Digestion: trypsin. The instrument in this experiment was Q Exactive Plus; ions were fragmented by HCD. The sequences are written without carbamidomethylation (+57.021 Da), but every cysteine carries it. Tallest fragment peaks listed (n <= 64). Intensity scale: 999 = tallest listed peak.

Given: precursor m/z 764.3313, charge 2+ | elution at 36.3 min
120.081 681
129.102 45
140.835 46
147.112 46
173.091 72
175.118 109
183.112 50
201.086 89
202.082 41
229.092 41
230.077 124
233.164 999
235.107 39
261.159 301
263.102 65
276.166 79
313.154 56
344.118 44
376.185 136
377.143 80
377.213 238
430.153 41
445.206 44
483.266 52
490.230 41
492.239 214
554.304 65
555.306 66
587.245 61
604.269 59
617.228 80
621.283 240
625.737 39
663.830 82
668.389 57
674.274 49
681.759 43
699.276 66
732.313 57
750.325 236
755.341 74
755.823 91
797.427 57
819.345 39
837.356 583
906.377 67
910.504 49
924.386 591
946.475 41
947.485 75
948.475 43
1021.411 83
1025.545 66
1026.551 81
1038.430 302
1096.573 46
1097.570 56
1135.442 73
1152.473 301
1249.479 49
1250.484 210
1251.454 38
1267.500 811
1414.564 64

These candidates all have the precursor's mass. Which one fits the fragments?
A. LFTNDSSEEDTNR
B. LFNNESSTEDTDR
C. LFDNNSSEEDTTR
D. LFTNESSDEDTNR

Answer: C

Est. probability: 0.99
Explained peaks:
- 175.118: y1+
- 276.166: y2+
- 377.213: y3+
- 492.239: y4+
- 621.283: y5+
- 750.325: y6+
- 837.356: y7+
- 924.386: y8+
- 1038.430: y9+
- 1152.473: y10+
- 1267.500: y11+
- 1414.564: y12+
- 261.159: b2+
- 376.185: b3+
- 490.230: b4+
- 604.269: b5+
- 732.313: y6-H2O+
- 819.345: y7-H2O+
- 906.377: y8-H2O+
- 1021.411: y9-NH3+
- 1135.442: y10-NH3+
- 1249.479: y11-H2O+
- 1250.484: y11-NH3+
- 625.737: y11-NH3++
- 699.276: y12-NH3++
- 587.245: b5-NH3+
- 674.274: b6-NH3+
- 233.164: a2+
- 755.823: precursor-NH3++
- 202.082: int NS
- 229.092: int NN
- 230.077: int DN
- 235.107: int FD-CO
- 263.102: int FD
- 344.118: int DNN
- 377.143: int FDN
- 120.081: imm. F